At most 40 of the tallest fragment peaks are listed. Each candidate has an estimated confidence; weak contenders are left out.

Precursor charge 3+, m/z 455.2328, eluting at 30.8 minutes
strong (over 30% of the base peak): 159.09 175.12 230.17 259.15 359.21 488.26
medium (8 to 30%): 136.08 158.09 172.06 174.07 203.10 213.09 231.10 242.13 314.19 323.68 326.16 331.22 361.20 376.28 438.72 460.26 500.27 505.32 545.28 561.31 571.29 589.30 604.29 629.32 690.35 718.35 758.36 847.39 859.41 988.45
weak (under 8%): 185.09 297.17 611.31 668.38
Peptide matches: {"[TMT6plex]-EETEEWRR": 0.99}
Modified residues: a TMT 6/10/11-plex tag on the N-terminus; Elemental formula: C55[13C]4H91N16[15N]O20; Calculated mass: 1362.6731 Da; Error: +2.6 ppm; Share of listed intensity explained: 82%; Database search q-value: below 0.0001; Source protein: Cytospin-B (Specc1, Q5SXY1); Location: 716-723; Species: Mus musculus; Residues whose order the peaks leave open: none
Assignments: 175.12 [y1] | 488.26 [b2] | 359.21 [b1] | 259.15 [y3^2] | 230.17 [cleaved tag] | 159.09 [immonium W] | 500.27 [y3-NH3] | 589.30 [b3] | 718.35 [b4] | 331.22 [y2] | 460.26 [a2] | 323.68 [y4^2] | 629.32 [y4-NH3] | 314.19 [y2-NH3] | 571.29 [b3-H2O] | 690.35 [a4] | 561.31 [a3] | 158.09 [y1-NH3] | 231.10 [internal ET] | 847.39 [b5] | 859.41 [y6-NH3] | 758.36 [y5-NH3] | 438.72 [y6^2] | 203.10 [internal ET-CO] | 213.09 [internal ET-H2O] | 988.45 [y7-NH3]

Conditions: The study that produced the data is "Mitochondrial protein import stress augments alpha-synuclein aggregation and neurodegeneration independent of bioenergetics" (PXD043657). The biological source of the sample is Mus musculus. Sample conditions: material: spinal cord, Triton X-100 insoluble fraction; extract: 0.5% Triton X-100 insoluble fraction. Proteolysis: trypsin. Data were collected on Orbitrap Fusion Lumos.